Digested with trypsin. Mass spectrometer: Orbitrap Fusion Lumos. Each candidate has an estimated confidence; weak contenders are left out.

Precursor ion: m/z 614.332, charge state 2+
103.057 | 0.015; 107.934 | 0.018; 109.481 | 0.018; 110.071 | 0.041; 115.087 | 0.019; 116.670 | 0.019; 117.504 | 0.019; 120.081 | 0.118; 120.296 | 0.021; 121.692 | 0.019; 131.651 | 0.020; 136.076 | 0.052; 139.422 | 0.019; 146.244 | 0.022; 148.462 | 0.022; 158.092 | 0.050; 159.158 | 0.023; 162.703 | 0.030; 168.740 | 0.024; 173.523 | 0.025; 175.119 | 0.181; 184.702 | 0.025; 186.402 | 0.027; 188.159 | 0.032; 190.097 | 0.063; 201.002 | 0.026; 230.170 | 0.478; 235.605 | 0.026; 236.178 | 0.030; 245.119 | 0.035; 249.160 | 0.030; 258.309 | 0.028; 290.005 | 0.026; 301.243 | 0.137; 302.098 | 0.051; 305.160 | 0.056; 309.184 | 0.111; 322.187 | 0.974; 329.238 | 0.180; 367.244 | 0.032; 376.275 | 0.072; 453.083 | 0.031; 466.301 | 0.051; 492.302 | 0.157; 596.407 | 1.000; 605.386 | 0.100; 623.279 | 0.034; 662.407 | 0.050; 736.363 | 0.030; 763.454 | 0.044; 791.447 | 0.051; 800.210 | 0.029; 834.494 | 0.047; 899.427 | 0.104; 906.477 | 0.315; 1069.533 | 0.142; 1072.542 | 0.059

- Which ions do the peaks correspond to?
  y1+ +R	175.119
y2+ +F	322.187
y5+ +GED	623.279
y6+ +L	736.363
y7+ +Y	899.427
b1+ +(tmt)-V	329.238
b2+ +Y	492.302
b3+ +L	605.386
b4+ +G	662.407
b5+ +E	791.447
b6+ +D	906.477
y1-NH3+	158.092
y2-NH3+	305.160
a1+	301.243
a5+	763.454
int. GED	302.098
imm F	120.081
imm Y	136.076
cleaved tag	230.170

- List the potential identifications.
  (tmt)-VYLGEDFR [0.99]

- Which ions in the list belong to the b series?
  b1, b2, b3, b4, b5 and b6.

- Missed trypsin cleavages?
  There are none.

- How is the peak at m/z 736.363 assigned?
  The m/z 736.363 peak is y6+, meaning the last 6 residues (LGEDFR), charge 1+.